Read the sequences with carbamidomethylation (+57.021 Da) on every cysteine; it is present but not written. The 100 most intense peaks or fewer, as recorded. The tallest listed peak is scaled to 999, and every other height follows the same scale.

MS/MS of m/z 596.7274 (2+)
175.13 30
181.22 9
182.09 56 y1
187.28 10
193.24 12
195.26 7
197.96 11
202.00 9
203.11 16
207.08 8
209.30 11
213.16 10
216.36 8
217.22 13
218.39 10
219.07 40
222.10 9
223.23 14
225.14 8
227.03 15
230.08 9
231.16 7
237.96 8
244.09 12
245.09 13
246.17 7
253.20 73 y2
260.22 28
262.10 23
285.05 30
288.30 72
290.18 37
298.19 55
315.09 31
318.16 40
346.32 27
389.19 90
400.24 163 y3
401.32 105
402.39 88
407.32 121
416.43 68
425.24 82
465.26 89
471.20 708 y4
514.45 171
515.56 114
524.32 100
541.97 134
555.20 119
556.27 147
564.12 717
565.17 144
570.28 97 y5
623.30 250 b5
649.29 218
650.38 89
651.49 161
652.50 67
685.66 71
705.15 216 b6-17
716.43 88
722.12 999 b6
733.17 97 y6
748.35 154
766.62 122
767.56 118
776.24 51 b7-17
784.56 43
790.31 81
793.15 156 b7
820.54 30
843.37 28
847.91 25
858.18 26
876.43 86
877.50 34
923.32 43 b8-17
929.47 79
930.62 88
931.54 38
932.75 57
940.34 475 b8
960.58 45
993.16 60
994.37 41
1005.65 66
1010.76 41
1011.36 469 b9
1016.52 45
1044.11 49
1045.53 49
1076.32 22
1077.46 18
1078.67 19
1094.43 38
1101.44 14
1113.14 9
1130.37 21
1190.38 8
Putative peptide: DNDDYVAM[Oxidation]AY
Estimated confidence: 99%
Modifications: oxidation on M8
Formula: C50H69N11O21S
Error: +1.0 ppm
Cleavages seen: 6 of 9
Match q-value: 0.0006
Species: Bacillus subtilis
Peptide ends: one end was not made by the enzyme
Order taken from the database: D1-D4

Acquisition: This sample is of Bacillus subtilis subsp. subtilis str. 168 origin. Sample conditions: strain: 168; material: cells; medium: LB; extract: anti-FLAG affinity pull-down, in-gel tryptic digest. Peptides were produced with trypsin as the protease. The measurements were made on Q Exactive Plus. Fragment tolerance: 0.5 m/z.